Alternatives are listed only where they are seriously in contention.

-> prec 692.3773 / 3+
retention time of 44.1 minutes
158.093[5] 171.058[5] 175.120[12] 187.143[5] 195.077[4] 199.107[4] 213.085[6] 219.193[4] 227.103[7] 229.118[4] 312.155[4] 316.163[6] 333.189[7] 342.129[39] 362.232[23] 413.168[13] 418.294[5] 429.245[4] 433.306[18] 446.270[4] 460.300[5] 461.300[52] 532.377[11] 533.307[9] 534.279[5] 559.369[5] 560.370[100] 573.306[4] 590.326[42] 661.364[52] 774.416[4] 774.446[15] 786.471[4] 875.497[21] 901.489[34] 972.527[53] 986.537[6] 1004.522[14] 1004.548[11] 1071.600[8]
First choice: (+304.21)-GVVPEDAVETLAGSLGTR (confidence 0.99)
Chemical formula: C82[13C]7H151N24[15N]O31; Mass error: -5.4 ppm; Protein match: Calpastatin (Cast, P51125); Protein positions: 505-522; Observed mass: 2074.110 Da
Peak assignments:
158.09  y1-NH3
175.12  y1
199.11  internal PE-CO
227.10  internal PE
229.12  internal VE
316.16  y3-NH3
333.19  y3
342.13  internal PED
362.23  b1
413.17  internal PEDA
429.25  y4-NH3
433.31  a2
446.27  y4
461.30  b2
532.38  a3
533.31  y5
560.37  b3
573.31  y6-NH3
590.33  y6
661.36  y7
774.45  y8
786.47  b5
875.50  y9
901.49  b6
972.53  b7
986.54  y10-H2O
1004.55  y10
1071.60  b8

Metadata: The biological source of the sample is Mus musculus. The proteins were cleaved with trypsin. MS used: TripleTOF 5600.